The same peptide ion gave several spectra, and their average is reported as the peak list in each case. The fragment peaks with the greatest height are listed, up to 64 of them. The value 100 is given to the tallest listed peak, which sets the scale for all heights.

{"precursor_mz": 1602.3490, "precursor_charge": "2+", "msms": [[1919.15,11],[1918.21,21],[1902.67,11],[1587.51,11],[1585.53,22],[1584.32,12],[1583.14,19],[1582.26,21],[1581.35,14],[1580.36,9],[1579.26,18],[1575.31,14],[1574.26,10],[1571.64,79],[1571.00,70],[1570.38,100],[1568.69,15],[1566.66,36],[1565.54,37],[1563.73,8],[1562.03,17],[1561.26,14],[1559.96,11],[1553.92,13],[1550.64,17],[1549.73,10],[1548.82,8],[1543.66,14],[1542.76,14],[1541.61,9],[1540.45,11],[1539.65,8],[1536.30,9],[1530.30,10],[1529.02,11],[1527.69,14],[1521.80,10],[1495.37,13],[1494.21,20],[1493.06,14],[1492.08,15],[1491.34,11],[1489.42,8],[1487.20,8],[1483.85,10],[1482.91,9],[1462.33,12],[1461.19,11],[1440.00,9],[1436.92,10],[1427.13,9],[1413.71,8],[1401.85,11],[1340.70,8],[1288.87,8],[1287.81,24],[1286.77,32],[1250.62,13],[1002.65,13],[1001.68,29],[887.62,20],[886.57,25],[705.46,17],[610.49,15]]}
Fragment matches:
m/z 610.49: y5
m/z 886.57: y7 +YI
m/z 1001.68: y8 +D
m/z 1286.77: y11 +AVD
m/z 1401.85: y12 +D
m/z 1548.82: y13 +M(ox)
m/z 705.46: b3 +(itraq8)-WVD
m/z 1918.21: b10
m/z 1002.65: y8 isotope
m/z 1287.81: y11 isotope
m/z 1549.73: y13 isotope
m/z 1919.15: b10 isotope
Possible identities:
#1 (itraq8)-WVDK(itraq8)IYELM(ox)DAVDDYIPIPQR - near certain
Molecular formula: C133[13C]14H227N33[15N]2O42S
Theoretical neutral mass: 3202.6834 Da
Matched intensity: 19%
Bonds covered: 7 of 20
Organism: Arabidopsis thaliana
Order not fixed by the main ion series: W1-D3, K4-L8, A11-D13, Y15-I16, P17-R21

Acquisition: Species sampled: Arabidopsis thaliana. Fragmentation was done with CID. Fragment tolerance: 0.5 m/z.